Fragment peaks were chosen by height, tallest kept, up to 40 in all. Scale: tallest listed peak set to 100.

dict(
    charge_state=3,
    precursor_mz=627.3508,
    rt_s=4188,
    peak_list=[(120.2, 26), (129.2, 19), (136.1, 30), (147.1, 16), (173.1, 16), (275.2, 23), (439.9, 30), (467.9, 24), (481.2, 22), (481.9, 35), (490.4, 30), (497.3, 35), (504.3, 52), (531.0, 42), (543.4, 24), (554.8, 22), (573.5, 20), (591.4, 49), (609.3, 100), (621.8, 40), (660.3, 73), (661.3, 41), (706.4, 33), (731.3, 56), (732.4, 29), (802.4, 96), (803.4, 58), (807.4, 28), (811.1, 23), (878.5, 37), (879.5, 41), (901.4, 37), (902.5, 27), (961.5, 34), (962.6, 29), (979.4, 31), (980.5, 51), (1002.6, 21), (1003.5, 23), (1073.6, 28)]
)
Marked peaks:
120.2: Imm-F
136.1: Imm-Y
147.1: y1
275.2: y2
439.9: b7++
481.2: b8-H2O++
490.4: b8++
497.3: b4
504.3: y5
531.0: b9-H2O++
660.3: b5
661.3: b5 isotope
731.3: y7
732.4: y7 isotope
802.4: y8
807.4: b6
878.5: b7
901.4: y9
902.5: y9 isotope
979.4: b8
1002.6: y10
1073.6: y11
Best match: RVIQYFATVAVQGGDKK (prob. 0.99)
Mods: none
Calculated mass: 1879.0316 Da
Precursor mass error: -0.5 ppm
Intensity explained: 56%
Cleavages seen: 10 of 16
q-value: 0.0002

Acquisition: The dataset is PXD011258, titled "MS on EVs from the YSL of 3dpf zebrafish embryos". Sample: Danio rerio. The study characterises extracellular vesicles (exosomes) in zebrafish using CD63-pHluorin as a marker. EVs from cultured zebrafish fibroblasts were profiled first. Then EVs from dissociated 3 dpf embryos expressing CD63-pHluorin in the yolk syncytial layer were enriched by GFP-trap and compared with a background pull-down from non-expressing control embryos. Sample conditions: material: extracellular vesicles. Digested with trypsin. Instrument = LTQ Orbitrap; fragmentation = HCD. MS2 resolution: low (0.5 m/z tolerance).